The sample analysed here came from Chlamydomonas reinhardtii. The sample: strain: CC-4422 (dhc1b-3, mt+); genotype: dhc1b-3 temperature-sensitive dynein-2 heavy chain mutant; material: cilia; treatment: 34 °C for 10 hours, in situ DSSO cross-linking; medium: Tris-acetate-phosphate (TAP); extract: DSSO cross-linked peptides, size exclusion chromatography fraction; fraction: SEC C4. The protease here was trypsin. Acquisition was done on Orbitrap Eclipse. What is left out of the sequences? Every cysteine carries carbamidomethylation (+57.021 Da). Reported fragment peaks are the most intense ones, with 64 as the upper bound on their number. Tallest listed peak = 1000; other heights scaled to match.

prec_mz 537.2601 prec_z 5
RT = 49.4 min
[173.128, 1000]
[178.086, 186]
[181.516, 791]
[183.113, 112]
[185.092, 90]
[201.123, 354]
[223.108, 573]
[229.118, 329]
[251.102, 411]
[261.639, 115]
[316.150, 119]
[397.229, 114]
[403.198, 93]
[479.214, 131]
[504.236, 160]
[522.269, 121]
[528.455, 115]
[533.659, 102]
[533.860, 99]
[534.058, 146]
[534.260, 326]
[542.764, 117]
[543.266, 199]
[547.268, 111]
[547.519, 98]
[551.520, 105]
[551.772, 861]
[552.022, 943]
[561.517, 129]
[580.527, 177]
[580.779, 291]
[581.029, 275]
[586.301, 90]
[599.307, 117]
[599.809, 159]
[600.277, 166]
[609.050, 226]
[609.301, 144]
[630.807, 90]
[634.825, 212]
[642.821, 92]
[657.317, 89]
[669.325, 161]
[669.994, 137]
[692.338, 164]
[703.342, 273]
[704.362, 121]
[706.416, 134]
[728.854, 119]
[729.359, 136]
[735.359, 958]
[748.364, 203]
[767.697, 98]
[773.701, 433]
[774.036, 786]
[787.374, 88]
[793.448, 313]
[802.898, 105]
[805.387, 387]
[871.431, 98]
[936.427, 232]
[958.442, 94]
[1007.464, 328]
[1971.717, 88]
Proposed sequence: YSIDPTTYHFVTHLAMGPESCKK [0.99]
Chemical formula: C120H180N30O36S2; Mass error: +0.9 ppm; Backbone bonds with an ion: 12 of 22; Measured neutral mass: 2681.264 Da; Order taken from the database: Y1-S2, P5-T6, T7-Y8, V11-L14, P18-E19, S20-K23
Peak assignments: a2 = 223.108; b2 = 251.102; y4²⁺ = 261.639; int(SID) = 316.150; y7²⁺ = 403.198; b4 = 479.214; y9²⁺ = 504.236; y4 = 522.269; precursor-H2O⁵⁺ = 533.659; precursor-NH3⁵⁺ = 533.860; precursor-NH3⁵⁺ 13C = 534.058; precursor-NH3⁵⁺ 13C2 = 534.260; int(YHFV) = 547.268; y10-H2O²⁺ = 551.772; int(PTTYH) = 600.277; y17³⁺ = 669.325; y13²⁺ = 729.359; y19³⁺ = 735.359; y6 = 748.364; y20³⁺ = 773.701; y20³⁺ 13C = 774.036; y7-H2O = 787.374; y14²⁺ = 802.898; y7 = 805.387; y15²⁺ = 871.431; y8 = 936.427; y9 = 1007.464